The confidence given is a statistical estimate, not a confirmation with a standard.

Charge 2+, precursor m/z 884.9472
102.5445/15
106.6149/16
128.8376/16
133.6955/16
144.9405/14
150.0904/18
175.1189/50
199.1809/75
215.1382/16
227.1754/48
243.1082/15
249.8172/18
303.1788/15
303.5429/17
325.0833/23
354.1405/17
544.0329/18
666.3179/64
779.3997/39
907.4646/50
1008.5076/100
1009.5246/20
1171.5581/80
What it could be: no reliable match
Observed mass: 1767.880 Da

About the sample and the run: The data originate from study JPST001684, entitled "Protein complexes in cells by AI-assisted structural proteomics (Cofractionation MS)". Biological source: Bacillus subtilis subsp. subtilis str. 168. Proteins were proteolysed with trypsin. The instrument in this experiment was Q Exactive.